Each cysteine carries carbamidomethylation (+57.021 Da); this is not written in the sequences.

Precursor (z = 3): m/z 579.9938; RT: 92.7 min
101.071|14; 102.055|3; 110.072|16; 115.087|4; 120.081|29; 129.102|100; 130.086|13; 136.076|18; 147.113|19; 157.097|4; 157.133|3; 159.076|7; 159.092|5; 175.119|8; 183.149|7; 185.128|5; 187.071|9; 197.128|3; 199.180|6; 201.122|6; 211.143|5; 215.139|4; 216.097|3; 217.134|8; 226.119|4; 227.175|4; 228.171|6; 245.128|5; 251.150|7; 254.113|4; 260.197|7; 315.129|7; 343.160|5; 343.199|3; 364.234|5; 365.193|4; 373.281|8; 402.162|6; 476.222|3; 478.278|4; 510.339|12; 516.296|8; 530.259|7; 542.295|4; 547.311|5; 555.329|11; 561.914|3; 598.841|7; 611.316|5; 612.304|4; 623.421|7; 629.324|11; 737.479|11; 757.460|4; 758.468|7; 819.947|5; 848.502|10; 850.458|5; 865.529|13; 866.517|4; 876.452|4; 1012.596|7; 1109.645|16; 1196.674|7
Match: VKDAQSPFQNLHLLK (99%)
Monoisotopic mass: 1736.9574 Da
Mass error: +1.3 ppm
Intensity explained: 76%
Bonds covered: 13 of 14
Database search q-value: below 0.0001
Protein match: CD180 antigen (Cd180, Q62192)
Position in protein: 434-448
Protein's organism: Mus musculus
Precursor neutral mass: 1736.960 Da
Order taken from the database: A4-Q5
Annotated peaks: immonium Q = 101.071 | immonium H = 110.072 | immonium F = 120.081 | y1-H2O = 129.102 | y1-NH3 = 130.086 | y1 = 147.113 | internal DA-CO = 159.076 | internal DA = 187.071 | internal LL-CO = 199.180 | b2-NH3 = 211.143 | internal QS = 216.097 | internal PF-CO = 217.134 | internal LL = 227.175 | b2 = 228.171 | internal PF = 245.128 | internal LH = 251.150 | y2 = 260.197 | internal DAQ = 315.129 | b3 = 343.199 | internal LHL = 364.234 | internal NLH = 365.193 | y3 = 373.281 | internal DAQS = 402.162 | internal NLHL = 478.278 | y4 = 510.339 | b5 = 542.295 | y9++ = 555.329 | y10++ = 598.841 | b6-H2O = 611.316 | b6-NH3 = 612.304 | y5 = 623.421 | b6 = 629.324 | y6 = 737.479 | y14++ = 819.947 | y7-NH3 = 848.502 | y7 = 865.529 | y8 = 1012.596 | y9 = 1109.645 | y10 = 1196.674

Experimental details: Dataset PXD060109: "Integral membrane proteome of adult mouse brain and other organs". Derived from Mus musculus. Recorded for this sample: genotype: wild type; material: spleen; extract: integral membrane fraction (carbonate-extracted); time: adult. Digestion protease: trypsin.